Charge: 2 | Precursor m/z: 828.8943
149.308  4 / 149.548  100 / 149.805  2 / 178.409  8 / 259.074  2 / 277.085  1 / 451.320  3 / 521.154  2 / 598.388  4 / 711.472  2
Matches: {"[Acetyl]-SM[Oxidation]EDYDFLFK[TMTpro]": "90%"}
Mods: acetylation on the N-terminus, oxidation on M2 and a TMTpro tag on K10
Chemical formula: C70[13C]7H110N12[15N]2O24S
Monoisotopic mass: 1655.7714 Da
Precursor error: +1.6 ppm
Share of listed intensity explained: 11%
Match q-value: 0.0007
Protein: Ras-related protein Rab-30 (RAB30, Q15771)
Protein positions: 2-11
Organism: Homo sapiens
Neutral mass: 1655.774 Da
Peak assignments:
149.308  4 none / 149.548  100 none / 149.805  2 none / 178.409  8 none / 259.074  2 b2-18 / 277.085  1 b2 / 451.320  3 y1 / 521.154  2 b4 / 598.388  4 y2 / 711.472  2 y3

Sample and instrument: Organism of origin: Homo sapiens. The sample: strain: HCT116; material: cell lysate; extract: soluble fraction after 48-58 °C heat gradient; multiplexed treatments: water control, O-acetyl-ADP-ribose, ADP-ribose, nicotinamide, NAD, AMP (1 mM each). Digestion: trypsin. Instrument: Orbitrap Fusion Lumos (fragmentation by HCD).